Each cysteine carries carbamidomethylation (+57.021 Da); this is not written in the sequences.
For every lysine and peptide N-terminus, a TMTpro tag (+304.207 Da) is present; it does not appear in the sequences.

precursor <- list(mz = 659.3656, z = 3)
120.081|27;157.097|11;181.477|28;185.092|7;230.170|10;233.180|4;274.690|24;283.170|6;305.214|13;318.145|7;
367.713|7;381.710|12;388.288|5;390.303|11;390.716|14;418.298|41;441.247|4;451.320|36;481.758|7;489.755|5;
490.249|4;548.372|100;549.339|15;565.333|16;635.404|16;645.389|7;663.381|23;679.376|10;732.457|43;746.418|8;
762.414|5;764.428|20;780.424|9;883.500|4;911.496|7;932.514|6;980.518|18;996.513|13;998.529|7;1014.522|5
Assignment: IMNTFSVM(ox)PSPK
Match probability: 75%
Lower-ranked matches: IM(ox)NTFSVMPSPK, probability 25%
The site of the modification is ambiguous.
Matched peaks (top candidate):
451.320	y1
548.372	y2
274.690	y2++
635.404	y3
732.457	y4
418.298	b1
549.339	b2
663.381	b3
764.428	b4
911.496	b5
998.529	b6
746.418	b4-H2O
980.518	b6-H2O
390.303	a1
883.500	a5
157.097	PS-CO internal
185.092	PS internal
120.081	imm(F)
305.214	whole tag

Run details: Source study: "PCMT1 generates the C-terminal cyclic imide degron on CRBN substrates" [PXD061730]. Organisms in this study: Homo sapiens and Mus musculus. Recorded for this sample: run type: fraction series; material: hippocampus; tmt channels: wild type and Crbn knockout mice (4 each); fraction: 14. Digestion was done with trypsin. The fragmentation method was HCD, and the measurements were made on Orbitrap Eclipse.